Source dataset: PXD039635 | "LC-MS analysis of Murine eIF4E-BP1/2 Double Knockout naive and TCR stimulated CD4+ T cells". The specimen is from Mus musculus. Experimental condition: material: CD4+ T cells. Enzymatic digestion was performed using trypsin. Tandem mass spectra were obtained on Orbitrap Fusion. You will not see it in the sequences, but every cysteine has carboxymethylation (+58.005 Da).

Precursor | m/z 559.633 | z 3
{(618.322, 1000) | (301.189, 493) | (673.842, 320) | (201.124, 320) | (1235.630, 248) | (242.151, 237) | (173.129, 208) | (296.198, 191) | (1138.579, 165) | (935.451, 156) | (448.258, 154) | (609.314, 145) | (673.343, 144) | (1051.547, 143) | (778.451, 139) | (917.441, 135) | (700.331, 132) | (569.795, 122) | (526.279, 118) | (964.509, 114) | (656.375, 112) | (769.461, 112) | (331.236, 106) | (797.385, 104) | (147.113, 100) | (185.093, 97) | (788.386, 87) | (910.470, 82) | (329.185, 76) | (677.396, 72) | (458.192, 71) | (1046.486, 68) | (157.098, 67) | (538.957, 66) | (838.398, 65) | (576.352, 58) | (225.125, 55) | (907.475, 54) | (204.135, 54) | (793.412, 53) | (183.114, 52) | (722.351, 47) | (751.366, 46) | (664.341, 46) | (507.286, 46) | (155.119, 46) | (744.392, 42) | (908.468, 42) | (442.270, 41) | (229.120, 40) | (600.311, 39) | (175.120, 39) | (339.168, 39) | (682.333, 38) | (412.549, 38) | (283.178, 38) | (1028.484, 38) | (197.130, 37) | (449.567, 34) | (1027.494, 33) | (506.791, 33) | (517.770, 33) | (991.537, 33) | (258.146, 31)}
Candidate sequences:
1) LSLQPSSGETTKFPGK	very strong
Mods: none
Monoisotopic mass: 1675.8781 Da
Cleavages seen: 12 of 15
Protein: Pro-interleukin-16 (Il16, O54824)
Species: Mus musculus
Measured neutral mass: 1675.877 Da
Stretches of unproven order: L1-S2, L3-Q4, G8-E9
Peaks accounted for:
  618.32 y12^2+
  301.19 y3
  673.84 y13-NH3^2+
  201.12 b2
  1235.63 y12
  242.15 internal LQ
  173.13 a2
  296.20 b3-H2O
  1138.58 y11
  448.26 y4
  673.34 y13-H2O^2+
  1051.55 y10
  778.45 y7
  569.80 y11^2+
  526.28 y10^2+
  964.51 y9
  147.11 y1
  185.09 internal PS
  329.19 internal SLQ
  677.40 y6
  458.19 internal PSSGE
  157.10 internal PS-CO
  576.35 y5
  204.14 y2
  183.11 b2-H2O
  442.27 b4
  283.18 y3-H2O
  517.77 y10-NH3^2+